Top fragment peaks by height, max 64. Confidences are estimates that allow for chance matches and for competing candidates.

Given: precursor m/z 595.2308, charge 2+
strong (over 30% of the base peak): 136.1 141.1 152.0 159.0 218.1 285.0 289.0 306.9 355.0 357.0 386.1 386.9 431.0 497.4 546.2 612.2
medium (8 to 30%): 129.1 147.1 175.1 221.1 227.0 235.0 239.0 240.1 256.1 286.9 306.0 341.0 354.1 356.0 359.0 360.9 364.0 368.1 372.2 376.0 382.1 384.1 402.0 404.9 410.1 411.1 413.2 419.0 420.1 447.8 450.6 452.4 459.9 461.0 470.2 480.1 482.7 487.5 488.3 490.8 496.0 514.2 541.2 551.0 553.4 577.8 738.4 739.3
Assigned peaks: 289.0 = y3, 386.1 = y4, 612.2 = y6, 546.2 = prec-H3PO4^2+, 218.1 = y2, 306.9 = y6^2+, 147.1 = y1, 256.1 = b3-H3PO4, 354.1 = b3, 239.0 = a2, 480.1 = b5-H3PO4, 738.4 = y8-H3PO4, 368.1 = y4-H2O, 411.1 = b4
Peptide call: S(ph)VSGS(ph)PEPAAK [0.95]
Modified residues: phosphorylation on S1 and phosphorylation on S5 | Monoisotopic mass: 1188.4465 Da | Intensity explained: 28% | Neutral mass: 1188.447 Da | Order not shown by the fragments: S1-S3, P6-E7

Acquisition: The sample analysed here came from Mus musculus. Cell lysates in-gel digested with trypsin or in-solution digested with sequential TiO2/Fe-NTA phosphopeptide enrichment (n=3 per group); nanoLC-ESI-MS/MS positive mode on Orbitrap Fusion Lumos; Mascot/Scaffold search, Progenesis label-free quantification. Sample conditions: material: endothelial cells; extract: phosphopeptide enrichment, TiO2. Note that the instrument was Orbitrap Fusion Lumos. Fragment m/z values are accurate only to about 0.5.